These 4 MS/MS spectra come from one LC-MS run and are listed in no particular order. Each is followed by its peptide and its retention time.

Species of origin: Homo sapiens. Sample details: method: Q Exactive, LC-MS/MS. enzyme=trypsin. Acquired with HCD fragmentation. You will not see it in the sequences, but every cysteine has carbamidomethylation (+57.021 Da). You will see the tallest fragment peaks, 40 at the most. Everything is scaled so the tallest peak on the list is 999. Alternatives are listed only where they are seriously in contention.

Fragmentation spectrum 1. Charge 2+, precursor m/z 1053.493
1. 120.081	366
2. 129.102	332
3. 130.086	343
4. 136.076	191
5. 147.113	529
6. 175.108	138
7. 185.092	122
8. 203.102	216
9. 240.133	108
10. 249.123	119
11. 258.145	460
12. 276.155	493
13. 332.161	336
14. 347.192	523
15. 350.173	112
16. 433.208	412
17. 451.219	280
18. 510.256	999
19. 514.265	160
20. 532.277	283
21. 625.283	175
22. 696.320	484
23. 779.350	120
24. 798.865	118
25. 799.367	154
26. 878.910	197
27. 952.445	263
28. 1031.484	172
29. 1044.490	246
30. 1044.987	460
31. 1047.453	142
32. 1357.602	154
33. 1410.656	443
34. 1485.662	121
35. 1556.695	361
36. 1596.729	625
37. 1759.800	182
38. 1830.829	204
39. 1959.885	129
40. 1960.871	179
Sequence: TTFTVAQNERFDADYAEK [99%]
Fragment assignments: F immonium (120.081) | y1-H2O (129.102) | y1-NH3 (130.086) | Y immonium (136.076) | y1 (147.113) | a2 (175.108) | b2-H2O (185.092) | b2 (203.102) | internal-TF (249.123) | y2-H2O (258.145) | y2 (276.155) | b3-H2O (332.161) | y3 (347.192) | b3 (350.173) | b4-H2O (433.208) | b4 (451.219) | y4 (510.256) | b5-H2O (532.277) | y5 (625.283) | y6 (696.320) | b14++ (798.865) | b14++ M+1 (799.367) | y15++ (878.910) | y16++ (952.445) | parent-H2O++ (1044.490) | parent-NH3++ (1044.987) | y11 (1357.602) | b12 (1410.656) | y12 (1485.662) | y13 (1556.695) | b14 (1596.729) | b15 (1759.800) | b16 (1830.829) | b17 (1959.885)
Elution time: 110.2 minutes

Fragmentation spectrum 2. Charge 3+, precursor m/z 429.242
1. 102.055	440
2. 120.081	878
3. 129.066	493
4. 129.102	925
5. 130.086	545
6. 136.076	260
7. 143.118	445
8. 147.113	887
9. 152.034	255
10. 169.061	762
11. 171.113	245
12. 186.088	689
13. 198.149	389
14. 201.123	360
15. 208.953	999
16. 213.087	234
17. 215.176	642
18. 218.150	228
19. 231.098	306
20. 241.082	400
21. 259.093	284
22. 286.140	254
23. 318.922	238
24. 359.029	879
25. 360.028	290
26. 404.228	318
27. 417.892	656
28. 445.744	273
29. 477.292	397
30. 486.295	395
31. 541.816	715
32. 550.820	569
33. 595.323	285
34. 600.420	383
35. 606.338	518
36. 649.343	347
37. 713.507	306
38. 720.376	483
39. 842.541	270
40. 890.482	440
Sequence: GQEEELLRIAK [99%]
Fragment assignments: E immonium (102.055) | y1-H2O (129.102) | y1-NH3 (130.086) | y1 (147.113) | b2-NH3 (169.061) | b2 (186.088) | y2-NH3 (201.123) | y2 (218.150) | y8-H2O++ (477.292) | y8++ (486.295) | y9-H2O++ (541.816) | y9++ (550.820) | y5 (600.420) | y10-NH3++ (606.338) | y6 (713.507) | y7 (842.541)
Elution time: 101.4 minutes

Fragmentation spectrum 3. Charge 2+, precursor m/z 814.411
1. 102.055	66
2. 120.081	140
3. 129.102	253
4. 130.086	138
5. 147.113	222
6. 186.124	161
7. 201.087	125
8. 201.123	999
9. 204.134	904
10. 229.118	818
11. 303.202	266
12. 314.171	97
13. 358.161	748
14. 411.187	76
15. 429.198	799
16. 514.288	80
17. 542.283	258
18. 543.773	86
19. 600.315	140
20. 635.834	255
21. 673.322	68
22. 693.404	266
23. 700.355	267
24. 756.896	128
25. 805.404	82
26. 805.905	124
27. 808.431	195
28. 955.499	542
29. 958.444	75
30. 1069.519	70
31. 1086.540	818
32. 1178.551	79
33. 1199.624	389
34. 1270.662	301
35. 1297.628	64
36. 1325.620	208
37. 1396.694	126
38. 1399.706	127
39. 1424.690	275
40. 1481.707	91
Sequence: DLEALMFDRSFVGK [99%]
Fragment assignments: E immonium (102.055) | F immonium (120.081) | y1-H2O (129.102) | y1-NH3 (130.086) | y1 (147.113) | y2-H2O (186.124) | internal-EA (201.087) | a2 (201.123) | y2 (204.134) | b2 (229.118) | y3 (303.202) | internal-LEA (314.171) | b3 (358.161) | b4-H2O (411.187) | b4 (429.198) | a5 (514.288) | b5 (542.283) | y9++ (543.773) | y10++ (600.315) | y11++ (635.834) | b6 (673.322) | y6 (693.404) | y12++ (700.355) | y13++ (756.896) | parent-H2O++ (805.404) | parent-NH3++ (805.905) | y7 (808.431) | y8 (955.499) | y9-NH3 (1069.519) | y9 (1086.540) | b10 (1178.551) | y10 (1199.624) | y11 (1270.662) | a11 (1297.628) | b11 (1325.620) | a12 (1396.694) | y12 (1399.706) | b12 (1424.690) | b13 (1481.707)
Elution time: 178.9 minutes

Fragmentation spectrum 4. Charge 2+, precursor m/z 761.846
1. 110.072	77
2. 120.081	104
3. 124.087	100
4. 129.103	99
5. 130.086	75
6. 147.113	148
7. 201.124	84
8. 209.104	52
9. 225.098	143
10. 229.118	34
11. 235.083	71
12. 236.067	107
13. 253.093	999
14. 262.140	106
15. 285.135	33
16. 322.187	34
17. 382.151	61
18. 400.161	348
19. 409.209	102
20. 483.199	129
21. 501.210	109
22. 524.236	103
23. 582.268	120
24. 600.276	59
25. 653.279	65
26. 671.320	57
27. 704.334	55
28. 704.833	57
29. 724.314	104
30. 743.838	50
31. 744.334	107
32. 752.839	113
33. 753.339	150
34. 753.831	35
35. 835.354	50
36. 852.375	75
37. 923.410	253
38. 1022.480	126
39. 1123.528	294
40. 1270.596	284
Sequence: N(deam)HFTVAQAEDFDK [99%]
Fragment assignments: H immonium (110.072) | F immonium (120.081) | y1-H2O (129.103) | y1-NH3 (130.086) | y1 (147.113) | internal-TV (201.124) | a2 (225.098) | b2-H2O (235.083) | b2-NH3 (236.067) | b2 (253.093) | y2 (262.140) | internal-HF (285.135) | b3-H2O (382.151) | b3 (400.161) | y3 (409.209) | b4-H2O (483.199) | b4 (501.210) | y4 (524.236) | b5-H2O (582.268) | b5 (600.276) | y5 (653.279) | b6 (671.320) | y12++ (704.334) | y12++ M+1 (704.833) | y6 (724.314) | parent-H2O++ (752.839) | parent-NH3++ (753.339) | y7-NH3 (835.354) | y7 (852.375) | y8 (923.410) | y9 (1022.480) | y10 (1123.528) | y11 (1270.596)
Elution time: 101.5 minutes